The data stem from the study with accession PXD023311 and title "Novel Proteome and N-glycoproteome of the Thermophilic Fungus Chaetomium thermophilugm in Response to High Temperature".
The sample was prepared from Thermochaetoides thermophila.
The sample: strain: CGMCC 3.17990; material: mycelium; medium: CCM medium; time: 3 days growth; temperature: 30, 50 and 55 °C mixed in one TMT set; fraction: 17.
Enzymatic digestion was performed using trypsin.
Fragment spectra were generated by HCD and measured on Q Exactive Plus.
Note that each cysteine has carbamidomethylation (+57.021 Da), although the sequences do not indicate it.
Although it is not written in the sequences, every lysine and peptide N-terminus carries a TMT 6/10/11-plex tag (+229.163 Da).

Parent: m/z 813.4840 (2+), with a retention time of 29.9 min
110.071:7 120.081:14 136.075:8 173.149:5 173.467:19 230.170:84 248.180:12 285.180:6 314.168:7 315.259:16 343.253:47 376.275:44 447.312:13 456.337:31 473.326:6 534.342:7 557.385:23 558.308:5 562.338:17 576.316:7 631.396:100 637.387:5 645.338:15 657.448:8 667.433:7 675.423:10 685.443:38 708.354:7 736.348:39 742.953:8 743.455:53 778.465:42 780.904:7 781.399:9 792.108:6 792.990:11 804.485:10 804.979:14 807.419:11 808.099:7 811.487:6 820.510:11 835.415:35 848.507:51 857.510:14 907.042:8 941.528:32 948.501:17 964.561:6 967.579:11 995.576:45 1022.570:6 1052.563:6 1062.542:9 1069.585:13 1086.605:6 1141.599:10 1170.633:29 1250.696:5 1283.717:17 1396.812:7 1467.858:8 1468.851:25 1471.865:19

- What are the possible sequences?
  LLTQYFPSAK [firm]

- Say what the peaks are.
  120.081 → Imm-F
136.075 → Imm-Y
230.170 → tag ion
315.259 → a1
343.253 → b1
376.275 → y1
447.312 → y2
456.337 → b2
534.342 → y3
557.385 → b3
631.396 → y4
657.448 → a4
667.433 → b4-H2O
685.443 → b4
778.465 → y5
804.485 → parent-H2O++
804.979 → parent-NH3++
820.510 → a5
848.507 → b5
941.528 → y6
967.579 → a6
995.576 → b6
1052.563 → y7-NH3
1069.585 → y7
1170.633 → y8
1250.696 → b9
1283.717 → y9
Probably mixed in: ASSTCVLNFDDVEVPKENLLGEK (4+, m/z 813.69): y3 562.338, b4 576.316, y4 675.423, b5 736.348, b6 835.415, b7 948.501, b8 1062.542